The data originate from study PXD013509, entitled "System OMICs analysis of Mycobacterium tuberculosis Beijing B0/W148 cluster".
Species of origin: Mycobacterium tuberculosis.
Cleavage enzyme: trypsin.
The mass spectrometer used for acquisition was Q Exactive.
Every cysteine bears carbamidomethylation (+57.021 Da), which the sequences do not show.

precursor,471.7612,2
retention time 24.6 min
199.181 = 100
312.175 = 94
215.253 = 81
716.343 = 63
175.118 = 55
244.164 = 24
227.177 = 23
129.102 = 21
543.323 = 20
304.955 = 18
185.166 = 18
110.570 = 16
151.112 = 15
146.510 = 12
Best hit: LIAAFDHR, 90%
Mods: none
Molecular formula: C43H67N13O11
Calculated mass: 941.5083 Da
Error: -0.5 ppm
Intensity explained: 60%
Bond coverage: 3 of 7
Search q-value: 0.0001
Source protein: NAD-specific glutamate dehydrogenase (gdh, O53203)
Protein positions: 1007-1014
Organism: Mycobacterium tuberculosis
Measured neutral mass: 941.508 Da
Ions assigned: 175.118 -> y1; 312.175 -> y2; 716.343 -> y6; 227.177 -> b2; 199.181 -> a2